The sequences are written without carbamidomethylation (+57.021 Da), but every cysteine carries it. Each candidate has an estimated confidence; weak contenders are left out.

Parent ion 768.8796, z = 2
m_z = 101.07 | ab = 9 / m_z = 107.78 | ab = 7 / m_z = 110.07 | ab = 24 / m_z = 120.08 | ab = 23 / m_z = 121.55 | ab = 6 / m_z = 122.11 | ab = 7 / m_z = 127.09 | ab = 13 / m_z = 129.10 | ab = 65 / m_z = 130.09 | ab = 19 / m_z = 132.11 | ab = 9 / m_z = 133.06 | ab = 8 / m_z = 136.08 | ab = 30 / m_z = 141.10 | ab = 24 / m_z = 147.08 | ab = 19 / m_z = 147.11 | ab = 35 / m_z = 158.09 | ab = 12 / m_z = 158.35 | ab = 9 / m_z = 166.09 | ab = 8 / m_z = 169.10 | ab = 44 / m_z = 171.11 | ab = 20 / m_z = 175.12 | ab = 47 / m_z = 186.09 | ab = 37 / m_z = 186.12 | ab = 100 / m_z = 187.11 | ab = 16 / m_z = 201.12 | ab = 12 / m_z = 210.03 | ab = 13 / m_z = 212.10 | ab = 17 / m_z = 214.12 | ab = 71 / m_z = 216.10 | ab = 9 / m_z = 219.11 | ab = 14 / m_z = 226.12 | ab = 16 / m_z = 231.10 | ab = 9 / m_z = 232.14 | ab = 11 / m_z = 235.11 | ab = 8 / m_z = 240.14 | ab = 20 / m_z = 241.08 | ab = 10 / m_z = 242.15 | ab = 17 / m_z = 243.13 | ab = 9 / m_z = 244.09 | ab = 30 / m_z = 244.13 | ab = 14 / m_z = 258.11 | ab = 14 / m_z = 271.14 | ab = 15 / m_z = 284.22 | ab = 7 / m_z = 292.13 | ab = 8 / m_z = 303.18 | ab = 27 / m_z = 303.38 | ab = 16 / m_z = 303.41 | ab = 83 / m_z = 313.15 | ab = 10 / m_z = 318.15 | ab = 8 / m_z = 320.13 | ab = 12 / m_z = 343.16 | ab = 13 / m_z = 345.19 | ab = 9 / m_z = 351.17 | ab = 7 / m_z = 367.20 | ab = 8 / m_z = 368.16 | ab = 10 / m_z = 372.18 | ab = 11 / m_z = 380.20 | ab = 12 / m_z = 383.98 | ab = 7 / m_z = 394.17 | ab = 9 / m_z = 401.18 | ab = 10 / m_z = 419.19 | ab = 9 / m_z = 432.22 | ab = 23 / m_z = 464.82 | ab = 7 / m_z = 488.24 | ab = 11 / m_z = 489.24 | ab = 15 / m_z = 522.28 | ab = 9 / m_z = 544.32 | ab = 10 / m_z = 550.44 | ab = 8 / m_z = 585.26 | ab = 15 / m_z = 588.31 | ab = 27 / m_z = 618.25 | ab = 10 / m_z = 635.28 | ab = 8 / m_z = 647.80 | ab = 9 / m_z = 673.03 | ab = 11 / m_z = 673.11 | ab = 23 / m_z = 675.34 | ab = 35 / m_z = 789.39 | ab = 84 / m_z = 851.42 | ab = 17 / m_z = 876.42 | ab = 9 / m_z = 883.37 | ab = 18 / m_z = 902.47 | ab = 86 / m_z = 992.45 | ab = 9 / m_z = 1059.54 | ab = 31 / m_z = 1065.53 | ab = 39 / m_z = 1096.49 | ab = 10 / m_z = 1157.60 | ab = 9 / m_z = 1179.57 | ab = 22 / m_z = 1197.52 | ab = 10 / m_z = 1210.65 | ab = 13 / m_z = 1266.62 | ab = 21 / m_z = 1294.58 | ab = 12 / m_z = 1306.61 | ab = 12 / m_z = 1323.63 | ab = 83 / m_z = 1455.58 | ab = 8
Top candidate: NVGSNYLNSGVEAGR
Conf.: 99%
Mods: none
Intensity explained: 43%
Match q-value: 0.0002
Source protein: LP04613p (Dmel\CG10877, Q9VDL4)
Location: 254-268
Protein's organism: Drosophila melanogaster
Precursor neutral mass: 1535.745 Da
Stretches of unproven order: N1-V2, G10-V11
Annotation:
* 186.12 = a(2)
* 902.47 = y(9)
* 789.39 = y(8)
* 1323.63 = y(13)
* 214.12 = b(2)
* 175.12 = y(1)
* 1065.53 = y(10)
* 675.34 = y(7)
* 136.08 = Imm-Y
* 588.31 = y(6)
* 303.18 = y(3)
* 432.22 = y(4)
* 1179.57 = y(11)
* 1266.62 = y(12)
* 226.12 = int. VGS-18
* 271.14 = b(3)
* 258.11 = int. EAG
* 244.13 = int. VGS
* 158.09 = y(1)-17
* 1306.61 = y(13)-17
* 232.14 = y(2)
* 618.25 = b(6)-17
* 635.28 = b(6)

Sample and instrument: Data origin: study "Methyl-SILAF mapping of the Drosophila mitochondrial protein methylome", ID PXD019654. The origin of the sample is Drosophila melanogaster. Proteins were digested with trypsin. The method of fragmentation was HCD.